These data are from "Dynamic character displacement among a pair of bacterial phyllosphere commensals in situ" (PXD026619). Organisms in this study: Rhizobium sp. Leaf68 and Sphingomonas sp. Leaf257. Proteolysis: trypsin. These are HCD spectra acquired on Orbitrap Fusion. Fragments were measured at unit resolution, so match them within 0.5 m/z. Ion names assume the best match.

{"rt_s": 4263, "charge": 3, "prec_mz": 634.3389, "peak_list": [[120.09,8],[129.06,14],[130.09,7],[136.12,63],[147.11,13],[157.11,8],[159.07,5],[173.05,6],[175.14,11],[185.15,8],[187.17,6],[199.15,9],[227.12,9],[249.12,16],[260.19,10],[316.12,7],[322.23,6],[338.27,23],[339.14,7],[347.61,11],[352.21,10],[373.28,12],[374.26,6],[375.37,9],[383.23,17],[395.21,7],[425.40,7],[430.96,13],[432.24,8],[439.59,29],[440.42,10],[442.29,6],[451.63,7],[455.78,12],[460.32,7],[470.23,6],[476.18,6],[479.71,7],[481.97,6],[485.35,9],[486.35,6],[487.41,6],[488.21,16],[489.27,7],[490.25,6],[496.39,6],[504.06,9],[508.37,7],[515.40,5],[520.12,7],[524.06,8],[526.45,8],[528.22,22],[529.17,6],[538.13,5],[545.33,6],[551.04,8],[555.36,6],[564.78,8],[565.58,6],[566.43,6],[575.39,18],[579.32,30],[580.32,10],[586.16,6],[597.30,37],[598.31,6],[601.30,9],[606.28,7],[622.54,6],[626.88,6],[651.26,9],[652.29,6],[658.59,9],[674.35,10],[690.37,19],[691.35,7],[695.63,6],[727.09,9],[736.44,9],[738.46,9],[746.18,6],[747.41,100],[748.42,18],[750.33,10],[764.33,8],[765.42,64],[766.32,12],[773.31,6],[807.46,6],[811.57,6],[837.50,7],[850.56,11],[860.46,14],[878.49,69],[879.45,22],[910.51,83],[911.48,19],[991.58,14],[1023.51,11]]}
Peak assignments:
y_1 +K 147.11
y_2 +I 260.19
y_3 +L 373.28
y_4 +D 488.21
y_5 +S 575.39
y_6 +D 690.37
y_7 +G 747.41
y_8 +Y 910.51
y_8++ 455.78
y_9 +I 1023.51
b_3 +TLH 352.21
b_6 +SSA 597.30
b_7++ +P 347.61
b_8 +A 765.42
b_8++ 383.23
b_9 +L 878.49
b_10 +I 991.58
b_10++ 496.39
b_6-H2O 579.32
b_9-H2O 860.46
b_9-H2O++ 430.96
imm(Y) 136.12
b_6-H2O isotope 580.32
b_6 isotope 598.31
y_6 isotope 691.35
y_7 isotope 748.42
b_8 isotope 766.32
b_9 isotope 879.45
y_8 isotope 911.48
Possible peptides:
1. TLHSSAPALIYGDSDLIK | 0.99
PTMs: none | Molecular formula: C85H137N21O28 | Monoisotopic mass: 1899.9942 Da | Intensity explained: 56% | Source protein: Ribonuclease E (rne, A0ABU5LQ99) | Residues: 274-291 | Neutral mass: 1899.995 Da | Order not fixed by the main ion series: T1-H3, S4-A6